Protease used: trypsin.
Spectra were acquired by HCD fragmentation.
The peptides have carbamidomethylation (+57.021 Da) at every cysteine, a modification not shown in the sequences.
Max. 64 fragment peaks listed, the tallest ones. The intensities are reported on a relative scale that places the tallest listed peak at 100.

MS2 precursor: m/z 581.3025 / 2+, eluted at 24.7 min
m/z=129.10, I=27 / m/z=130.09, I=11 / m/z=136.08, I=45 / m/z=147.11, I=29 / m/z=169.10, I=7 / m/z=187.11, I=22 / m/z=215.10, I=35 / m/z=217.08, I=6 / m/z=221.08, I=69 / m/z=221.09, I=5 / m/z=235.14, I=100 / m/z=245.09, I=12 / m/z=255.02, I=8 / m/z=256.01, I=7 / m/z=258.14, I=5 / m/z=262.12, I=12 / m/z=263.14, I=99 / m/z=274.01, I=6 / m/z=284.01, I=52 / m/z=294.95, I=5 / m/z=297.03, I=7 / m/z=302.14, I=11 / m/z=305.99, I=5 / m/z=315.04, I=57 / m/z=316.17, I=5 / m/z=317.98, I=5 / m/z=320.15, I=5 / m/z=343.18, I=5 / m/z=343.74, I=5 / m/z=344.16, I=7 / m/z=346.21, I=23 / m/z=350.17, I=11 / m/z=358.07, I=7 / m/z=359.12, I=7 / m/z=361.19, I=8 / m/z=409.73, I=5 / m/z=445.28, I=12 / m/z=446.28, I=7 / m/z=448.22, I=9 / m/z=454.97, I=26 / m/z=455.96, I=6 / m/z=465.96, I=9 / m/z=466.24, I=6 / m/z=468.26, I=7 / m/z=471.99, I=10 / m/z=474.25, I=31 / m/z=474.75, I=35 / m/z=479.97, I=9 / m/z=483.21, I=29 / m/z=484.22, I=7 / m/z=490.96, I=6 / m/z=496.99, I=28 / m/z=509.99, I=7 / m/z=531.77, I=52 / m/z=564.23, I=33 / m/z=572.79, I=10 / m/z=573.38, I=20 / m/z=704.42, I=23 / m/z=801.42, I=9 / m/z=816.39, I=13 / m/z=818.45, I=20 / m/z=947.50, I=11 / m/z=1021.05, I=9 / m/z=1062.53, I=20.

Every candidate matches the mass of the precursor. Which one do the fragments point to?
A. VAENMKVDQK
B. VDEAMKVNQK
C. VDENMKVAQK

C, VDENMKVAQK. Counting the matched b and y ions gives 3 for A, 8 for B and 13 for C.

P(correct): 99%
Peak identities:
| m/z | ion |
|---|---|
| 129.10 | y1-H2O |
| 130.09 | y1-NH3 |
| 147.11 | y1 |
| 187.11 | a2 |
| 215.10 | b2 |
| 258.14 | y2-NH3 |
| 346.21 | y3 |
| 359.12 | int DEN |
| 409.73 | y7++ |
| 445.28 | y4 |
| 474.25 | y8++ |
| 474.75 | y8++ 13C |
| 531.77 | y9++ |
| 572.79 | precursor-NH3++ |
| 573.38 | y5 |
| 704.42 | y6 |
| 801.42 | y7-NH3 |
| 816.39 | b7 |
| 818.45 | y7 |
| 947.50 | y8 |
| 1062.53 | y9 |